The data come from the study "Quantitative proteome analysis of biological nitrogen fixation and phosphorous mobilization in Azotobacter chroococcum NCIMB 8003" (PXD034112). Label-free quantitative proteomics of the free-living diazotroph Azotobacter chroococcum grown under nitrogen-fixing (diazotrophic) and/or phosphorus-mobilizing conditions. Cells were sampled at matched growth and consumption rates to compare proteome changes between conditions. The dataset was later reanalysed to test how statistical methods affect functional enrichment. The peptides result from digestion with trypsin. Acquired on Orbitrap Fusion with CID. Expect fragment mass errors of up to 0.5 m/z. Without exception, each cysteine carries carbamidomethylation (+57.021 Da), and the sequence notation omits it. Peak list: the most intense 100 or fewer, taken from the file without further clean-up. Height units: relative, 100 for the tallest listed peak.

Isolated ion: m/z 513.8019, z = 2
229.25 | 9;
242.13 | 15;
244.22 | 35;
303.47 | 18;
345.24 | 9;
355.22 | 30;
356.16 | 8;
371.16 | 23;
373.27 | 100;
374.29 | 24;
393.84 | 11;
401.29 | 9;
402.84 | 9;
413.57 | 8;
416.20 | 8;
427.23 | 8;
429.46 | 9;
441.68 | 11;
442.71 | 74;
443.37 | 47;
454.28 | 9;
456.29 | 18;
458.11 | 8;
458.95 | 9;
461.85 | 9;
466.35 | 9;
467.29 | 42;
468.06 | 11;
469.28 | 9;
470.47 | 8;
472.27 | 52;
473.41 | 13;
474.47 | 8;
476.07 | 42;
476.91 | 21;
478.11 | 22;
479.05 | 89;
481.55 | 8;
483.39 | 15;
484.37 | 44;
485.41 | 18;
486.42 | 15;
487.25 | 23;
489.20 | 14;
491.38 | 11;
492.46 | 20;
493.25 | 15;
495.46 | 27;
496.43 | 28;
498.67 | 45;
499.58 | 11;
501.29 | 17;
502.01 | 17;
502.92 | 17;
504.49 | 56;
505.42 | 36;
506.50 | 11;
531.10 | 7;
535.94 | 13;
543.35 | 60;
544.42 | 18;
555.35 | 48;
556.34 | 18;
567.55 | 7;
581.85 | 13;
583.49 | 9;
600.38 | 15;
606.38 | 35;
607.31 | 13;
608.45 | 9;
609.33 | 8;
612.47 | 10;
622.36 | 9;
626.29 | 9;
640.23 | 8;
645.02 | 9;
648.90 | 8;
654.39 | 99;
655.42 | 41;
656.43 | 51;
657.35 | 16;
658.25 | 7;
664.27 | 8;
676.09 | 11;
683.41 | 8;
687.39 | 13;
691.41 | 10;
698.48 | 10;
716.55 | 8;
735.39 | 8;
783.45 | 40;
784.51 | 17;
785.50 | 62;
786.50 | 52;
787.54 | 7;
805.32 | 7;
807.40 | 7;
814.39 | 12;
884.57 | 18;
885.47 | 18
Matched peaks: 244.22 y2 +PK; 373.27 y3 +E; 472.27 y4 +V; 543.35 y5 +A; 656.43 y6 +L; 785.50 y7 +E; 884.57 y8 +V; 442.71 y8(2+); 242.13 b3 +AAV; 371.16 b4 +E; 484.37 b5 +L; 555.35 b6 +A; 654.39 b7 +V; 783.45 b8 +E; 454.28 y4-H2O; 466.35 b5-H2O; 374.29 y3 M+1; 473.41 y4 M+1; 485.41 b5 M+1; 544.42 y5 M+1; 556.34 b6 M+1; 655.42 b7 M+1; 657.35 y6 M+1; 784.51 b8 M+1
Candidate peptides: {"AAVELAVEPK": "99%"}
Monoisotopic mass: 1025.5757 Da
Precursor mass error: +13.2 ppm
Matched intensity: 42%
Bond coverage: 7 of 9